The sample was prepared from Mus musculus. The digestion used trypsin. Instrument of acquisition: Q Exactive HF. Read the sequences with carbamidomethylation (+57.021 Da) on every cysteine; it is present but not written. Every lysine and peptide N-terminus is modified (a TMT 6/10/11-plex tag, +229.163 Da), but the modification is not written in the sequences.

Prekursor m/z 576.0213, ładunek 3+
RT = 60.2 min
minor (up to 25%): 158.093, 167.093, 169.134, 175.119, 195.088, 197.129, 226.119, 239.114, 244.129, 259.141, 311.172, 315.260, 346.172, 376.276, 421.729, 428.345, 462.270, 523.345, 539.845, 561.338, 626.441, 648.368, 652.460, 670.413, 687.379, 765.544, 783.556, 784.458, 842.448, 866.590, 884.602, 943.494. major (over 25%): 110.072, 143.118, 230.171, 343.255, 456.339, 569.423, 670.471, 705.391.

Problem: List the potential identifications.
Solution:
1. LILTLTHGSVVSTR	near certain

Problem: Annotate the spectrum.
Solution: 110.072 (imm(H)) | 158.093 (y1-NH3) | 167.093 (internal-HG-CO) | 175.119 (y1) | 195.088 (internal-HG) | 226.119 (internal-GSV-H2O) | 230.171 (whole tag) | 239.114 (internal-TH) | 244.129 (internal-GSV) | 259.141 (y2-NH3) | 315.260 (a1) | 343.255 (b1) | 346.172 (y3-NH3) | 421.729 (y8++) | 428.345 (a2) | 456.339 (b2) | 462.270 (y4) | 539.845 (b8++) | 561.338 (y5) | 569.423 (b3) | 648.368 (y6) | 652.460 (b4-H2O) | 670.471 (b4) | 687.379 (y7-H2O) | 705.391 (y7) | 765.544 (b5-H2O) | 783.556 (b5) | 842.448 (y8) | 866.590 (b6-H2O) | 884.602 (b6) | 943.494 (y9)

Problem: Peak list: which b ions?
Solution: b1, b2, b3, b4, b5, b6 and b8.

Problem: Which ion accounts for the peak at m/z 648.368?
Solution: Assignment for m/z 648.368: y6, i.e. the last 6 residues (SVVSTR), charge 1+.

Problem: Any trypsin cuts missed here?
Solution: Missed sites: 0.

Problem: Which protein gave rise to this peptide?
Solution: Fatty acid-binding protein, heart (Fabp3, P11404), residues 114 to 127.